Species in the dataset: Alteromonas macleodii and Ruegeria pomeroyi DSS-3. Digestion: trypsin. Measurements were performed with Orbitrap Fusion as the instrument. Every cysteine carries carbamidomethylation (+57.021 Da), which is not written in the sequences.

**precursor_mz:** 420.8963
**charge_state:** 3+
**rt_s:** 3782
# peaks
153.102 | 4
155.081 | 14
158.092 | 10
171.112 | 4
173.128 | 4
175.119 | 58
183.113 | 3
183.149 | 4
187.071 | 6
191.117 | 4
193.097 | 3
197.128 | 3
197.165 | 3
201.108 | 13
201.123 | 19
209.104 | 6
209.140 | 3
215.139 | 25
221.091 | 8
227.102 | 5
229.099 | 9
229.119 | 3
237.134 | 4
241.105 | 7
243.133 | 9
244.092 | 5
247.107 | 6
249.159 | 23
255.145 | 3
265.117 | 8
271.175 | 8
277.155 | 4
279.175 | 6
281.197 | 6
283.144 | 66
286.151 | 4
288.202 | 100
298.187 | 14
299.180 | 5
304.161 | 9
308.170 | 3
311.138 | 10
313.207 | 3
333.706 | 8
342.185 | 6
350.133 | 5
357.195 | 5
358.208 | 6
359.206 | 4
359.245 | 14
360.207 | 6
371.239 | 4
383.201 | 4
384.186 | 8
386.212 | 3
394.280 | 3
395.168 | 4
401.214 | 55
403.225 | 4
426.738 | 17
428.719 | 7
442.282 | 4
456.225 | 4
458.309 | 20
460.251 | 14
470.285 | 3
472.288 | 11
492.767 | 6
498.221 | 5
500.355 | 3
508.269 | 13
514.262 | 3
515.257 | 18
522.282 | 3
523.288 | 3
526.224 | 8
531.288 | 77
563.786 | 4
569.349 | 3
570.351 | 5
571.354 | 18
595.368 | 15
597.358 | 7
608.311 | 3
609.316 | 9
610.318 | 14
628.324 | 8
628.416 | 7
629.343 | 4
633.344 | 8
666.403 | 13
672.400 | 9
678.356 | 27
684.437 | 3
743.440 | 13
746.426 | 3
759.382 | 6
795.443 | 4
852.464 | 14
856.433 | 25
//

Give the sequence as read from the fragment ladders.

The precursor is at m/z 420.8963, its charge is 3+, and its neutral mass is 1259.667 Da.

We read the y series from the C-terminus, starting from water plus a proton (19.018):
y1 175.119: +156.101 = R
y2 304.161: +129.042 = E
y3 401.214: +97.053 = P
y4 515.257: +114.043 = N
y6 759.382: +244.125 = a gap (could be F + P, or L/I + M, in either order)
y7 856.433: +97.051 = P
From the end of the y ladder to the whole peptide (MH+): 404.24 = a gap, not read here

b ladder as read from the N-terminus, with a proton (1.007) as the base:
b2 277.155: +276.148 = a gap (could be L/I + Y, in either order)
b(n) 633.344: +356.189 = a gap, not read here
b(n) 746.426: +113.082 = L/I

Given the precursor mass, the b ion at 277.155 and the y ion at 856.433 break bonds that are 128.09 apart: K
Given the precursor mass, the b ion at 633.344 and the y ion at 759.382 break bonds that are 131.04 apart: M

These singly charged ions give only part of the sequence: <gap 276.148>KPMLNPER. Read L as L or I.

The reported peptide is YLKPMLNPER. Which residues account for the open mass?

Gap 276.148 -> YL (276.147)
Whole peptide: calculated 1259.670 Da, measured 1259.667.

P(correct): 99%
Peak annotations: y1 (175.119) | y3 (401.214) | y7 (856.433) | a2 (249.159) | y4 (515.257) | y3++ (201.108) | y1-NH3 (158.092) | y2 (304.161) | y3-NH3 (384.186) | b5 (633.344) | y7++ (428.719) | int PML (342.185) | y8++ (492.767) | y6 (759.382) | int KPM (357.195) | int PMLN (456.225) | y2-H2O (286.151) | y3-H2O (383.201) | b2 (277.155) | b6 (746.426) | b5-H2O++ (308.170)
Likely co-fragmented peptide: VATVSLPR [z=2] - b2 (171.112) | y4 (472.288) | y5 (571.354) | y6 (672.400) | y7 (743.440)